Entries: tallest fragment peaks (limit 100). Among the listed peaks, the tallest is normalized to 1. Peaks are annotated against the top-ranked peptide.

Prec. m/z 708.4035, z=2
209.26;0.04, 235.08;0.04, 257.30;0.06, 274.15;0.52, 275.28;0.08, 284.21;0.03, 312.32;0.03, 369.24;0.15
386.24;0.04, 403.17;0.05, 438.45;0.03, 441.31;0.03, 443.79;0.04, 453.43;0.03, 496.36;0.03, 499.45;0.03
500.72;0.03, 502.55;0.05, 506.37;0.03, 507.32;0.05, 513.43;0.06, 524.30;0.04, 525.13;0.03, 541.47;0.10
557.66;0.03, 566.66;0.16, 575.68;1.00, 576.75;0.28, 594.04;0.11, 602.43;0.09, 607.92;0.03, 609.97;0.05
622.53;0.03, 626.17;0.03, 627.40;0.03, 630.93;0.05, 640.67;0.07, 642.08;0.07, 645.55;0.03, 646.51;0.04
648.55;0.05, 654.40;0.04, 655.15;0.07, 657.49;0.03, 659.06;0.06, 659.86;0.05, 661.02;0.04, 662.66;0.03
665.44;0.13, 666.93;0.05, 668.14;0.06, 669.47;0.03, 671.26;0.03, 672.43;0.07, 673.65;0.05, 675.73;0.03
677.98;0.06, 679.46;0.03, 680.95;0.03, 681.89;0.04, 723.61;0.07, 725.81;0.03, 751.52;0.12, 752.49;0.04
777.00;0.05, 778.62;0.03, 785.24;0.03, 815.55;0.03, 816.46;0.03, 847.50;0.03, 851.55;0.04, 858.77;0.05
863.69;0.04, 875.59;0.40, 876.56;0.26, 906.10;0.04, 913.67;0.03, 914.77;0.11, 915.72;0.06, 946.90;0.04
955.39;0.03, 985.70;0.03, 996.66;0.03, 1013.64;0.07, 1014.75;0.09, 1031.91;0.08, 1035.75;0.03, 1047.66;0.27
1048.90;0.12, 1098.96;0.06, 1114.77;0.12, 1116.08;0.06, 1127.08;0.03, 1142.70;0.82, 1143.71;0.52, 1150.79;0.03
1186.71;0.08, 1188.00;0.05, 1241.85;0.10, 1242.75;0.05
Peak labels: no assignments
Putative IDs: not identified
Measured neutral mass: 1414.792 Da

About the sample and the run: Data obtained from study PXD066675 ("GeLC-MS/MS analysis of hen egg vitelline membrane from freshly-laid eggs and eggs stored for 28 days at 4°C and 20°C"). The sample was prepared from Gallus gallus. Conditions of this sample: strain: Lohmann Tradition laying hens; material: egg vitelline membrane; time: 28 days storage; treatment: storage at 4 °C. Digestion enzyme: trypsin. The instrument was LTQ Orbitrap Velos. Fragment masses are of low resolution, good to about 0.5 m/z.